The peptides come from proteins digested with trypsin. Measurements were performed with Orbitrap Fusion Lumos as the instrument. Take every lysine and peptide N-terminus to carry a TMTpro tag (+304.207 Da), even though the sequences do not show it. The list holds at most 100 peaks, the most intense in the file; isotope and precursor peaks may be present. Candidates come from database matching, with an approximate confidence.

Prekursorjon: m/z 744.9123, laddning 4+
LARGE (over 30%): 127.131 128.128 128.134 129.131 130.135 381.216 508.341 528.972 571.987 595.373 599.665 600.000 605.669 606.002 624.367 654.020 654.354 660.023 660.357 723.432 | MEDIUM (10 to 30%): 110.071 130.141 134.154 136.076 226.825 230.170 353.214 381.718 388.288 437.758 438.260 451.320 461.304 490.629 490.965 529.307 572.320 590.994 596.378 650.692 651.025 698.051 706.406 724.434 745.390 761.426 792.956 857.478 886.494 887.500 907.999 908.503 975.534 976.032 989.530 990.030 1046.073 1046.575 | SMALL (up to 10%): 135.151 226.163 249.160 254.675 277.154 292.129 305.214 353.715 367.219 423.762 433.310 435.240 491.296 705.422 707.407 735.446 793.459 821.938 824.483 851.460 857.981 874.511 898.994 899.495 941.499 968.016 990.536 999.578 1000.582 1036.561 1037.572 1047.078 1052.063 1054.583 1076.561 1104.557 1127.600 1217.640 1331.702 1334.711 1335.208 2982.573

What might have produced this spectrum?
- GVYHLYKDETYLYQSGK (prob. 99%)

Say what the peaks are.
y1 +K 451.320
y1^2+ 226.163
y2 +G 508.341
y2^2+ 254.675
y3 +S 595.373
y4 +Q 723.432
y5 +Y 886.494
y6 +L 999.578
y12^2+ 1052.063
b2 +GV 461.304
b3 +Y 624.367
b4 +H 761.426
b4^2+ 381.216
b5 +L 874.511
b5^2+ 437.758
b6 +Y 1037.572
b7^2+ +K 735.446
b7^3+ 490.629
b8^2+ +D 792.956
b8^3+ 528.972
b9^2+ +E 857.478
b9^3+ 571.987
b10^2+ +T 907.999
b10^3+ 605.669
b11^2+ +Y 989.530
b11^3+ 660.023
b12^2+ +L 1046.073
b13^2+ +Y 1127.600
y4-H2O 705.422
y4-NH3 706.406
y4-H2O^2+ 353.214
y5-NH3^2+ 435.240
b10-H2O^2+ 898.994
a2 433.310
internal-LY-CO 249.160
internal-LY 277.154
internal-YQ 292.129
internal-LYKD 824.483
imm H 110.071
imm Y 136.076
whole tag 305.214
reporter ion 127.131
reporter ion 128.128
reporter ion 128.134
reporter ion 129.131
reporter ion 130.135
reporter ion 130.141
reporter ion 134.154
reporter ion 135.151
y4-H2O^2+ 13C 353.715
b4^2+ 13C 381.718
b5^2+ 13C 438.260
b7^3+ 13C 490.965
b7^3+ 13C2 491.296
b8^3+ 13C 529.307
b9^3+ 13C 572.320
y3 13C 596.378
b10^3+ 13C 606.002
b11^3+ 13C 660.357
y4-NH3 13C 707.407
y4 13C 724.434
b8^2+ 13C 793.459
b9^2+ 13C 857.981
y5 13C 887.500
b10-H2O^2+ 13C 899.495
b10^2+ 13C 908.503
b11^2+ 13C 990.030
b11^2+ 13C2 990.536
y6 13C 1000.582
b12^2+ 13C 1046.575
b12^2+ 13C2 1047.078

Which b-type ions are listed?
b2, b3, b4, b5, b6, b7, b8, b9, b10, b11, b12 and b13.

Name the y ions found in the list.
y1, y2, y3, y4, y5, y6 and y12.

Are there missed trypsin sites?
1 (after K7).

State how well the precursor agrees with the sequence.
Calculation gives m/z 744.9126, hence an error of -0.5 ppm.